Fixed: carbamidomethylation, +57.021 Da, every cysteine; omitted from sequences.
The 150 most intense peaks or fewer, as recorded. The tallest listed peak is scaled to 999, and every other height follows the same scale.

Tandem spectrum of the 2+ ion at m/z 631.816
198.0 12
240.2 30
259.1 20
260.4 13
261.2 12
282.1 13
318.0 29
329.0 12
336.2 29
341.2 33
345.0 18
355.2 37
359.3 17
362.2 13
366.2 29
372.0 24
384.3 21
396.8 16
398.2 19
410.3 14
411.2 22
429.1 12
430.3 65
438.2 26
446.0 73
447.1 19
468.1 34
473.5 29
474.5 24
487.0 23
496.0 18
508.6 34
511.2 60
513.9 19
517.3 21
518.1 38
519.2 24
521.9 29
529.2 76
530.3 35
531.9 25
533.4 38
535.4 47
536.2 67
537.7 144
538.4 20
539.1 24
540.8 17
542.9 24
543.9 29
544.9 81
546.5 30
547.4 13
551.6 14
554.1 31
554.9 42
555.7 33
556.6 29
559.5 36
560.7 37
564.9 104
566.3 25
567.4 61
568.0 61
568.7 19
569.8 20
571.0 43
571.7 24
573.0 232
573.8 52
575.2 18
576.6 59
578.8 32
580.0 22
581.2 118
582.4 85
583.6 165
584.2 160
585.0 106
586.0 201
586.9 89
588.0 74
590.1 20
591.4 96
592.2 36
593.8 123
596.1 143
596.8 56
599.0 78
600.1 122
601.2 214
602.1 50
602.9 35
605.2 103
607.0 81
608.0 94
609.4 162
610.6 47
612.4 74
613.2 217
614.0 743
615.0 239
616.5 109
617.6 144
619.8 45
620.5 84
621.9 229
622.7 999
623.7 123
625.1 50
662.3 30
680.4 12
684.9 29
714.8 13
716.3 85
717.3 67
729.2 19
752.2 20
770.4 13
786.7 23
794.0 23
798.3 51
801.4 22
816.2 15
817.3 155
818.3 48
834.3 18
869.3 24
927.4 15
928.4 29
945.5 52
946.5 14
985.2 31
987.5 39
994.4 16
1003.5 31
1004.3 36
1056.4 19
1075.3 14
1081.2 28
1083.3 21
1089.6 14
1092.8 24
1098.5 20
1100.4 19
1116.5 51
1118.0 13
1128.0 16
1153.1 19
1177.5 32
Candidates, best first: {"TSEQTDGNAVIK": "99%"}
PTMs: none
Intensity explained: 22%
Cleavages seen: 9 of 11
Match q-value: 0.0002
Measured neutral mass: 1261.617 Da
Order not fixed by the main ion series: G7-N8, A9-V10
Peak labels: 622.7 p-H2O²⁺; 601.2 y6; 817.3 y8; 537.7 y10²⁺; 581.2 y11²⁺; 716.3 y7; 430.3 y4; 945.5 y9; 1116.5 b11; 602.1 y6+i; 818.3 y8+i; 1003.5 b10; 662.3 b6; 946.5 y9+i

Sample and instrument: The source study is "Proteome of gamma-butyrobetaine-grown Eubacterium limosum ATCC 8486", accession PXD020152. The sample was taken from Eubacterium limosum. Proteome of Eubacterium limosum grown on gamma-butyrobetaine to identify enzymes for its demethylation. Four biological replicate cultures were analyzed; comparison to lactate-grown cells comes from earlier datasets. The sample: strain: ATCC 8486; genome: CP019962.1; material: cells; treatment: gamma-butyrobetaine as growth substrate; dose: 50 mM; medium: defined anaerobic low salt medium. Proteins were proteolysed with trypsin. Instrument of acquisition: Orbitrap Fusion. Fragment m/z values are accurate only to about 0.5.